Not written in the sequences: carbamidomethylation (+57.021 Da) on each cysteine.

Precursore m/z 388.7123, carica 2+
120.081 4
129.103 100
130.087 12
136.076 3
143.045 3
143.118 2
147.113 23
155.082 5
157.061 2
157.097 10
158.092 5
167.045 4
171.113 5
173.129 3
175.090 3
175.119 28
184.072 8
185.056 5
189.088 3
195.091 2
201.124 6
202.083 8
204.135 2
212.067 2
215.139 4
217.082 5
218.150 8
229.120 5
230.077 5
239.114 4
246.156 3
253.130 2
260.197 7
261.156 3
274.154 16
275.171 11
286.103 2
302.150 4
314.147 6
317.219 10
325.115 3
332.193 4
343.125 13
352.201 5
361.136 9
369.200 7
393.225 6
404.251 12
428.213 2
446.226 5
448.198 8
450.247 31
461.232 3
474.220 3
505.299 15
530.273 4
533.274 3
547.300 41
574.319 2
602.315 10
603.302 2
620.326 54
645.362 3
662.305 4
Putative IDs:
  GVDTSGLK - almost certain
Modified residues: none; Cleavages seen: 6 of 7; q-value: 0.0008; Precursor neutral mass: 775.410 Da; Order not shown by the fragments: G1-V2
What each peak is: 129.10 is a2; 620.33 is y6; 147.11 is y1; 505.30 is y5; 130.09 is y1-NH3; 404.25 is y4; 602.32 is y6-H2O; 317.22 is y3; 157.10 is b2; 361.14 is internal-DTSG; 260.20 is y2; 171.11 is internal-GL; 217.08 is internal-DT; 302.15 is y6-NH3²⁺; 189.09 is internal-TS; 603.30 is y6-NH3; 143.12 is internal-GL-CO

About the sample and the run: The sample is from Moorella thermoacetica ATCC 39073. Protease for the digest: trypsin. Measured on Orbitrap Fusion Lumos (HCD).